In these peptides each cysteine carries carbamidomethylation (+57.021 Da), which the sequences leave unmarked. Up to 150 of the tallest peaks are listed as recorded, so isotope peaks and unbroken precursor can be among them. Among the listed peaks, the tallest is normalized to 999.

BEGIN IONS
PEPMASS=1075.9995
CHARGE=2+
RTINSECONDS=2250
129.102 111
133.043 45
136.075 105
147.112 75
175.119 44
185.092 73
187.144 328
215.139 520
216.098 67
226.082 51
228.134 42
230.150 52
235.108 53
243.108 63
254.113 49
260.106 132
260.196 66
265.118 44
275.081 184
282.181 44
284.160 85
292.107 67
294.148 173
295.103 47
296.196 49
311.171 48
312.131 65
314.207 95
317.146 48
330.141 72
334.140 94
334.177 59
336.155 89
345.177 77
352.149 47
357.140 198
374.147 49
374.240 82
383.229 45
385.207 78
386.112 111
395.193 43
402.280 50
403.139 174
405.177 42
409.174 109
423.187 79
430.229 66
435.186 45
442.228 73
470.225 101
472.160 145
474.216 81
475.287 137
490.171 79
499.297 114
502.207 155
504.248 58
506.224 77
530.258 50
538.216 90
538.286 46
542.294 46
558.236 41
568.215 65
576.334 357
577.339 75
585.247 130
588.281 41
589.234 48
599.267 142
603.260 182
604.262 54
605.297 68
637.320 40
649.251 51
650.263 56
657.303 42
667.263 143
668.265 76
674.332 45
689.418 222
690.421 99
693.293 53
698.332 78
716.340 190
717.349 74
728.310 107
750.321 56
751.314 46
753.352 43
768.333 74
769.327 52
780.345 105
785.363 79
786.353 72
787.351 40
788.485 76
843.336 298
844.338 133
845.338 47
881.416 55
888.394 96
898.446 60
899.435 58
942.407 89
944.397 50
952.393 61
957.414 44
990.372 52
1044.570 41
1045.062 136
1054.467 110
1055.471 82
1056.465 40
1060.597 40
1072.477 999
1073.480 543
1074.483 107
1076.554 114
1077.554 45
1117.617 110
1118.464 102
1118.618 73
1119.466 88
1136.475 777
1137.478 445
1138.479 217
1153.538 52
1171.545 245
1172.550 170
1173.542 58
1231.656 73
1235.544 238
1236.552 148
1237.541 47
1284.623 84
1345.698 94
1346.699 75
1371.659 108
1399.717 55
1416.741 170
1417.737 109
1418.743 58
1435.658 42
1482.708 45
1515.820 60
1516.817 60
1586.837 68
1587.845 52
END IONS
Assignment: TIVCNQSIVPSGDIEEDM(+15.99)K
Probability: 0.99
Close rivals: -
Modifications: oxidation on M18; Mass error: -1.2 ppm; Share of listed intensity explained: 54%; Bonds covered: 13 of 18
Annotated peaks: 129.102 = y1-H2O, 133.043 = imm(C(cam)), 147.112 = y1, 187.144 = a2, 215.139 = b2, 230.150 = y2-CH4SO, 284.160 = internal VPS, 294.148 = y2, 296.196 = b3-H2O, 312.131 = internal NQS-H2O, 314.207 = b3, 330.141 = internal NQS, 345.177 = y3-CH4SO, 357.140 = internal PSGD, 374.147 = internal VCN, 403.139 = internal CNQ, 409.174 = y3, 470.225 = internal PSGDI, 474.216 = y4-CH4SO, 490.171 = internal CNQS, 502.207 = internal VCNQ, 538.216 = y4, 588.281 = b5, 599.267 = internal PSGDIE, 603.260 = y5-CH4SO, 604.262 = y5-CH4SO+i, 649.251 = y5-H2O, 667.263 = y5, 668.265 = y5+i, 698.332 = b6-H2O, 716.340 = b6, 717.349 = b6+i, 780.345 = y6, 785.363 = b7-H2O, 888.394 = y8-CH4SO, 898.446 = b8-H2O, 899.435 = b8-NH3, 952.393 = y8, 1072.477 = y10-CH4SO, 1073.480 = y10-CH4SO+i, 1074.483 = y10-CH4SO+2i, 1118.464 = y10-H2O, 1119.466 = y10-H2O+i, 1136.475 = y10, 1137.478 = y10+i, 1138.479 = y10+2i, 1171.545 = y11-CH4SO, 1172.550 = y11-CH4SO+i, 1235.544 = y11, 1236.552 = y11+i, 1284.623 = y12-CH4SO, 1371.659 = b13, 1435.658 = y13
Apparently also in the isolation window: LTSTYAVANNGGNTVITTNLK, charge 2, m/z 1076.56; its peaks: 260.196 = y2, 374.240 = y3, 475.287 = y4, 576.334 = y5, 637.320 = b6, 689.418 = y6, 788.485 = y7, 1060.597 = y10, 1117.617 = y11, 1231.656 = y12, 1345.698 = y13, 1416.741 = y14, 1515.820 = y15

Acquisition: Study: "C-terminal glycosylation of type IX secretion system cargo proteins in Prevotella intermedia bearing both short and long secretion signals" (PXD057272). The specimen is from Prevotella intermedia ATCC 25611 = DSM 20706. The protein sample was treated with trypsin for digestion. These spectra were measured on Orbitrap Fusion Lumos.